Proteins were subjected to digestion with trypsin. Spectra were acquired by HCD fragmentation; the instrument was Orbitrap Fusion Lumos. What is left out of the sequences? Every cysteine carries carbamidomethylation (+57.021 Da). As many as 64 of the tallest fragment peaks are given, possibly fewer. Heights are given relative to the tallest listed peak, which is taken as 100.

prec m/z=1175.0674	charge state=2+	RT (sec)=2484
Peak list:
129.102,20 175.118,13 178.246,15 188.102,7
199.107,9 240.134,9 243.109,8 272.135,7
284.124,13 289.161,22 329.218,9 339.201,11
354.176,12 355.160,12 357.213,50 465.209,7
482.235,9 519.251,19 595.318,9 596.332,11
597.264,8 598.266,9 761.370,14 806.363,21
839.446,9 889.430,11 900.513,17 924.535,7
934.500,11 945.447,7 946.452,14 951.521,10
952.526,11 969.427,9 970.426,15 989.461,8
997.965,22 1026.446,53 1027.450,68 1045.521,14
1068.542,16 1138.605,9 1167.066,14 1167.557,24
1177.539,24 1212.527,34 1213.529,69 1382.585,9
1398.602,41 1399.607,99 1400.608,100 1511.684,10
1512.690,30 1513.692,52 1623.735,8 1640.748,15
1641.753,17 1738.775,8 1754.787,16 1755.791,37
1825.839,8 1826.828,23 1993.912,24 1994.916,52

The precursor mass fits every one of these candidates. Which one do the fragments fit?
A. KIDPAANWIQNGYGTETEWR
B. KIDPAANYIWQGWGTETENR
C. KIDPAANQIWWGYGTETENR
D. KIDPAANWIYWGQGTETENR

Option C. Ion types: b and y; matched: 4 for A, 7 for B, 11 for C and 7 for D.

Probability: 0.99
Interpreted peaks: 175.12: y1 | 289.16: y2 | 519.25: y4 | 806.36: y7 | 969.43: y8 | 1026.45: y9 | 1212.53: y10 | 1398.60: y11 | 1511.68: y12 | 357.21: b3 | 951.52: b9 | 272.14: y2-NH3 | 339.20: b3-H2O | 934.50: b9-NH3 | 329.22: a3 | 240.13: int. PAA | 284.12: int. DPA | 354.18: int. PAAN | 355.16: int. DPAA | 482.24: int. PAANQ | 595.32: int. PAANQI | 952.53: b9 isotope | 1027.45: y9 isotope